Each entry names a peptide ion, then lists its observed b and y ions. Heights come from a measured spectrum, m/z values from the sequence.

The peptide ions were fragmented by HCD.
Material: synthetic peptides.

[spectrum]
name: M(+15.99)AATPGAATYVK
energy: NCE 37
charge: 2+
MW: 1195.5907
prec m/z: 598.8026
147.113, 0.170 <y(1)>
219.080, 1.000 <b(2)>
246.181, 0.120 <y(2)>
290.117, 0.430 <b(3)>
391.165, 0.090 <b(4)>
403.724, 0.130 <y(8)^2>
409.245, 0.140 <y(3)>
510.292, 0.190 <y(4)>
581.329, 0.100 <y(5)>
652.366, 0.070 <y(6)>
709.388, 0.170 <y(7)>
806.441, 0.710 <y(8)>
907.488, 0.160 <y(9)>
978.525, 0.100 <y(10)>
1049.563, 0.010 <y(11)>

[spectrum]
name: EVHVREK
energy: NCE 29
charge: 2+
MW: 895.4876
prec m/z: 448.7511
147.113, 0.110 <y(1)>
229.118, 0.020 <b(2)>
311.177, 0.020 <b(5)^2>
334.696, 1.000 <y(5)^2>
366.177, 0.130 <b(3)>
375.698, 0.240 <b(6)^2>
384.230, 0.160 <y(6)^2>
432.257, 0.200 <y(3)>
531.325, 0.390 <y(4)>
621.347, 0.010 <b(5)>
668.384, 0.400 <y(5)>
750.389, 0.110 <b(6)>

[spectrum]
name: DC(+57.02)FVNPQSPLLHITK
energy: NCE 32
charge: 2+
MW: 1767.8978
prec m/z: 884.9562
147.113, 0.040 <y(1)>
248.160, 0.120 <y(2)>
276.065, 0.710 <b(2)>
361.245, 0.070 <y(3)>
423.133, 0.780 <b(3)>
498.303, 0.240 <y(4)>
522.202, 0.210 <b(4)>
567.338, 0.170 <y(10)^2>
611.388, 0.080 <y(5)>
624.359, 0.040 <y(11)^2>
636.245, 0.060 <b(5)>
821.524, 0.290 <y(7)>
908.556, 0.210 <y(8)>
948.388, 0.030 <b(8)>
1036.615, 0.070 <y(9)>
1133.668, 1.000 <y(10)>
1247.711, 0.400 <y(11)>
1346.779, 0.080 <y(12)>
1493.848, 0.010 <y(13)>

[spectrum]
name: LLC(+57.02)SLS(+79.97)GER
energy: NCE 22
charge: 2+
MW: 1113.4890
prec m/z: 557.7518
175.119, 0.070 <y(1)>
227.175, 0.640 <b(2)>
361.183, 0.080 <y(3)>
387.206, 0.330 <b(3)>
444.668, 0.990 <y(7)^2>
474.238, 0.050 <b(4)>
501.210, 0.250 <y(8)^2>
528.181, 0.180 <y(4)>
641.265, 0.060 <y(5)>
728.297, 0.450 <y(6)>
888.328, 1.000 <y(7)>
1001.412, 0.080 <y(8)>

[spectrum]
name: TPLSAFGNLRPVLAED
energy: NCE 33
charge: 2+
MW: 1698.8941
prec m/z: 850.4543
134.045, 0.040 <y(1)>
199.108, 0.660 <b(2)>
263.087, 0.100 <y(2)>
312.192, 0.560 <b(3)>
334.124, 0.070 <y(3)>
399.224, 0.380 <b(4)>
447.209, 0.060 <y(4)>
470.261, 0.230 <b(5)>
529.293, 0.060 <b(10)^2>
577.819, 0.030 <b(11)^2>
617.329, 0.080 <b(6)>
627.354, 0.110 <b(12)^2>
643.330, 0.180 <y(6)>
674.351, 0.020 <b(7)>
683.896, 0.120 <b(13)^2>
719.414, 0.080 <b(14)^2>
783.936, 0.060 <b(15)^2>
788.394, 0.030 <b(8)>
799.431, 0.200 <y(7)>
799.930, 0.120 <y(15)^2>
901.478, 0.020 <b(9)>
912.515, 0.130 <y(8)>
1026.558, 0.170 <y(9)>
1057.579, 0.170 <b(10)>
1083.579, 0.820 <y(10)>
1230.648, 1.000 <y(11)>
1253.700, 0.080 <b(12)>
1301.685, 0.580 <y(12)>
1366.784, 0.060 <b(13)>
1388.717, 0.990 <y(13)>
1437.821, 0.050 <b(14)>
1501.801, 0.310 <y(14)>
1598.854, 0.020 <y(15)>

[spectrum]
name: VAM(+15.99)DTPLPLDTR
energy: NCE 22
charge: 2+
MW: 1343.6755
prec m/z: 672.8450
171.113, 0.030 <b(2)>
175.119, 0.010 <y(1)>
276.167, 0.120 <y(2)>
318.148, 0.090 <b(3)>
391.194, 0.040 <y(3)>
433.175, 0.090 <b(4)>
534.223, 0.420 <b(5)>
587.792, 0.270 <y(10)^2>
601.330, 0.400 <y(5)>
623.311, 0.120 <y(11)^2>
631.276, 0.020 <b(6)>
714.414, 0.030 <y(6)>
744.360, 0.160 <b(7)>
811.467, 1.000 <y(7)>
912.515, 0.120 <y(8)>
954.496, 0.020 <b(9)>
1027.542, 0.190 <y(9)>
1069.523, 0.030 <b(10)>
1174.577, 0.030 <y(10)>